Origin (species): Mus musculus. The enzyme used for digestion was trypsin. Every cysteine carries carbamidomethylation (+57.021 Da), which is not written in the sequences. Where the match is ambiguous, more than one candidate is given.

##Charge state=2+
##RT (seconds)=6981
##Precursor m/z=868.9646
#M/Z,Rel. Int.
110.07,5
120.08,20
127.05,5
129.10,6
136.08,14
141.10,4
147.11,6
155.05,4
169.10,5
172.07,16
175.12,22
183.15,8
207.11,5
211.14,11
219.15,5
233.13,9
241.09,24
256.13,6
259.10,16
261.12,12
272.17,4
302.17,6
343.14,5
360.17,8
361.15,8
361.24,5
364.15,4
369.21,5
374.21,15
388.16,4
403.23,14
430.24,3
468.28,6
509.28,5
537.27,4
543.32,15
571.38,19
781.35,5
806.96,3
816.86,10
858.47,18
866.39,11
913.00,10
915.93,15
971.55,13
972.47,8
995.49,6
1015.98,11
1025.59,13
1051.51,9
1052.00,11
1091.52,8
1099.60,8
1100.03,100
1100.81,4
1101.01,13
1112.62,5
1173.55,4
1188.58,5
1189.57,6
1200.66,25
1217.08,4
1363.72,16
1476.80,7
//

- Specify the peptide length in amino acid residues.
  15 residues.

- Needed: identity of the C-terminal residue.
  Arginine (R)

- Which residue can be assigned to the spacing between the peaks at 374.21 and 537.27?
  Measured gap 163.06 versus residue mass 163.06: a match to tyrosine (Y).

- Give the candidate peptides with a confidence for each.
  {"YPLYTQITVDIGTPR": "99%"}

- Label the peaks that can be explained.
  [(175.12, "y1 +R"), (272.17, "y2 +P"), (430.24, "y4 +GT"), (543.32, "y5 +I"), (858.47, "y8 +TVD"), (971.55, "y9 +I"), (1099.60, "y10 +Q"), (1200.66, "y11 +T"), (1363.72, "y12 +Y"), (1476.80, "y13 +L"), (261.12, "b2 +YP"), (374.21, "b3 +L"), (537.27, "b4 +Y"), (233.13, "a2"), (509.28, "a4"), (256.13, "int(GTP)"), (369.21, "int(IGTP)"), (136.08, "Imm-Y")]
Further peaks fit a co-eluting peptide: VFSEVELVSNNM(ox)QSPEEVPITLK, charge 3, m/z 869.11; its peaks: y1 147.11, y3 361.24, y5 571.38, y9 1025.59, y10 1112.62